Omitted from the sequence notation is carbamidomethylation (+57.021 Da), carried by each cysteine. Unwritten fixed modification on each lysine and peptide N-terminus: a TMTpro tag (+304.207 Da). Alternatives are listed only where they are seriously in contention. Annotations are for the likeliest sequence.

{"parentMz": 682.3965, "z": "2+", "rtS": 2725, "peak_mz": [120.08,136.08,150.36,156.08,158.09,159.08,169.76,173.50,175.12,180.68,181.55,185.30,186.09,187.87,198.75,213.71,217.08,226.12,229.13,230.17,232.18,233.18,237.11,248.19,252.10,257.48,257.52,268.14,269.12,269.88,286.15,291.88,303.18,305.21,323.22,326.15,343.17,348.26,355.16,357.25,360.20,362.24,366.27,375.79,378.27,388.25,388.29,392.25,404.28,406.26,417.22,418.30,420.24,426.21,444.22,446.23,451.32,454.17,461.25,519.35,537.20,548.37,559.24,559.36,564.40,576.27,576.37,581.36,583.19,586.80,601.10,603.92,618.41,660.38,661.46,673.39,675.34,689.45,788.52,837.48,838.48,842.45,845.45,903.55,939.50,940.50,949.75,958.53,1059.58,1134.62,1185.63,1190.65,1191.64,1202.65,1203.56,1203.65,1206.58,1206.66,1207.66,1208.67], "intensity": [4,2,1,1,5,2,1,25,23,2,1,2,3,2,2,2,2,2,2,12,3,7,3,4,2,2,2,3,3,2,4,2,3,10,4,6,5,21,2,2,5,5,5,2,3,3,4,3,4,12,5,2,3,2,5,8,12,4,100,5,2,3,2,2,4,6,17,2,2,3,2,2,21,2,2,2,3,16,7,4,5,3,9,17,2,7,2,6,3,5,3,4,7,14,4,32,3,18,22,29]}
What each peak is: y(4) 461.25 | y(1) 175.12 | b(6) 903.55 | b(3) 576.37 | b(4) 689.45 | b(1) 406.26 | intact tag 305.21 | y(8) 845.45 | b(5) 788.52 | y(9) 958.53 | y(5) 576.27 | y(4)-17 444.22 | y(1)-17 158.09 | y(3) 360.20 | b(2) 519.35 | y(3)-17 343.17 | y(2)-17 286.15 | y(6) 675.34 | a(1) 378.27 | a(3) 548.37 | y(2) 303.18 | a(4) 661.46 | y(5)-17 559.24 | precursor-18^2 673.39
Putative peptide: TLGLVDTGQR, probability 0.99
Mods: only the fixed ones
Chemical formula: C52[13C]7H103N15[15N]2O19
Calculated monoisotopic mass: 1362.7792 Da
Error: -0.5 ppm
Backbone bonds with an ion: 9 of 9
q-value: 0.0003
From protein: Plasma membrane ascorbate-dependent reductase CYBRD1 (Cybrd1, Q5RKJ2)
Protein's organism: Rattus norvegicus
Observed mass: 1362.778 Da

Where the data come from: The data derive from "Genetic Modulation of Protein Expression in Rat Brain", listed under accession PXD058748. The sample was sourced from Rattus norvegicus. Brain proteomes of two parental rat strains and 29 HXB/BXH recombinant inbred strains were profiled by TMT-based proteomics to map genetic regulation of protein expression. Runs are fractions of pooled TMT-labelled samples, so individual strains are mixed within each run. Sample details: material: whole brain. Digestion: trypsin. Measured on Orbitrap Fusion (HCD).